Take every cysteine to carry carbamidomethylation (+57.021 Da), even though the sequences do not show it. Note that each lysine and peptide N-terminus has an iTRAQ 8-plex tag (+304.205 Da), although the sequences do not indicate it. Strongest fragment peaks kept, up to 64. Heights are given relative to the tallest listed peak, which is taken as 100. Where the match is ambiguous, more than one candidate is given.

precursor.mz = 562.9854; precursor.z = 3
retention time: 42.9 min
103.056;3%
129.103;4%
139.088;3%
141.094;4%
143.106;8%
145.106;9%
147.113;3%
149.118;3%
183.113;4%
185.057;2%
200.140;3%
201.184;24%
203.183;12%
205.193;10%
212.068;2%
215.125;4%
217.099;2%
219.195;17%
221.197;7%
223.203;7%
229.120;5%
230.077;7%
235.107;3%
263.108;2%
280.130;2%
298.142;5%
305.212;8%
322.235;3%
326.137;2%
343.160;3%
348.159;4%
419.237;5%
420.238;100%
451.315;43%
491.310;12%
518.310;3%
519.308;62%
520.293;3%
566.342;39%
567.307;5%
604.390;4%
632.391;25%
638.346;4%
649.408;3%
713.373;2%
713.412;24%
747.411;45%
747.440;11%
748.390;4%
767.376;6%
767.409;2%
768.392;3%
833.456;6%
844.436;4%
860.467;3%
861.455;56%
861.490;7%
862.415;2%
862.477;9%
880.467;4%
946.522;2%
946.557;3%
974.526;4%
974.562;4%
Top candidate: DVLDNLFDK 99%
PTMs: only the fixed ones; Molecular formula: C62[13C]14H123N17[15N]2O23; Precursor error: -6.3 ppm; Intensity explained: 63%; Protein: Amyloid beta A4 precursor protein-binding family B member 1-interacting protein (APBB1IP, A0ABI7YKT7); Location: 202-210; Species: Felis catus; Precursor neutral mass: 1685.934 Da; Order not shown by the fragments: none
Fragment assignments: 420.238 [b1], 519.308 [b2], 861.455 [b5], 747.411 [b4], 451.315 [y1], 566.342 [y2], 632.391 [b3], 713.412 [y3], 491.310 [a2], 305.212 [whole tag], 230.077 [internal DN], 844.436 [b5-NH3], 604.390 [a3], 343.160 [internal LDN]

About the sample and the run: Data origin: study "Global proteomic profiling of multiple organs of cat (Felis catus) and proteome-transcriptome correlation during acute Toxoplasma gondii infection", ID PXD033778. Sample source (organism): Felis catus. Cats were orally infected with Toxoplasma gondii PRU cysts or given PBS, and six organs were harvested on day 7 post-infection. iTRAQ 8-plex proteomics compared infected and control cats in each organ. Sample details: time: 7 days post-infection. enzyme=trypsin. MS instrument: TripleTOF 5600.